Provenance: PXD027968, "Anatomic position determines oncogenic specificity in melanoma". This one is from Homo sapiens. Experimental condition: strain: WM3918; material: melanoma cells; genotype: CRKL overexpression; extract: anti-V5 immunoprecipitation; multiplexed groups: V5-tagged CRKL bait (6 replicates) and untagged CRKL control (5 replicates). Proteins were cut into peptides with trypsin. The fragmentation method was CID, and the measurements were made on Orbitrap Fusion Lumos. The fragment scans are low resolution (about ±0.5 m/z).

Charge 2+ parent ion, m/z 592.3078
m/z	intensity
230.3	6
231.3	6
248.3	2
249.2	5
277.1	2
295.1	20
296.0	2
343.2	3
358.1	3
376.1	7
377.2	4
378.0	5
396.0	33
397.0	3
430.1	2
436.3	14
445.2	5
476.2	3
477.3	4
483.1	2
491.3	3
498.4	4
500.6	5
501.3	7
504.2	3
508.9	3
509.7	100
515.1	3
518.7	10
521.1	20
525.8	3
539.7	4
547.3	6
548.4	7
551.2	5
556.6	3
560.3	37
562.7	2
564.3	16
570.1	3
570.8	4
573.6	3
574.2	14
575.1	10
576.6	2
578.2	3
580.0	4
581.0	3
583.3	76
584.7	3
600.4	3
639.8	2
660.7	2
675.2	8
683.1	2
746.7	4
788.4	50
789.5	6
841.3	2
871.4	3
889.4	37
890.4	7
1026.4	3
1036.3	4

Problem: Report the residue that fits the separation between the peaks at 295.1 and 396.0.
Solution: Peak-to-peak difference 100.9; matches threonine (T), residue mass 101.0.

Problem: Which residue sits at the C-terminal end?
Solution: Glutamate, written E.

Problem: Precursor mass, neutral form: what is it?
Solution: Evaluating 2 × (m/z − 1.00728) gives 1182.601 Da.

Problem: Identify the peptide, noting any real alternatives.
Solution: (+229.16)-LSASSLTM(+15.99)E, almost certain

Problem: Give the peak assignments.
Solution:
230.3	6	none
231.3	6	none
248.3	2	none
249.2	5	none
277.1	2	none
295.1	20	y2
296.0	2	none
343.2	3	b1
358.1	3	none
376.1	7	none
377.2	4	none
378.0	5	y3-H2O
396.0	33	y3
397.0	3	y3 13C
430.1	2	none
436.3	14	none
445.2	5	none
476.2	3	none
477.3	4	none
483.1	2	b3-H2O
491.3	3	none
498.4	4	none
500.6	5	none
501.3	7	b3
504.2	3	none
508.9	3	none
509.7	100	none
515.1	3	none
518.7	10	none
521.1	20	none
525.8	3	none
539.7	4	none
547.3	6	none
548.4	7	none
551.2	5	none
556.6	3	none
560.3	37	none
562.7	2	none
564.3	16	none
570.1	3	none
570.8	4	none
573.6	3	none
574.2	14	none
575.1	10	none
576.6	2	none
578.2	3	y5-H2O
580.0	4	none
581.0	3	none
583.3	76	parent-H2O++
584.7	3	none
600.4	3	none
639.8	2	none
660.7	2	none
675.2	8	b5
683.1	2	none
746.7	4	none
788.4	50	b6
789.5	6	b6 13C
841.3	2	y8
871.4	3	b7-H2O
889.4	37	b7
890.4	7	b7 13C
1026.4	3	none
1036.3	4	none

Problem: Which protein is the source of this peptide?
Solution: Heterogeneous nuclear ribonucleoprotein U (HNRNPU, Q00839), residues 306 to 314.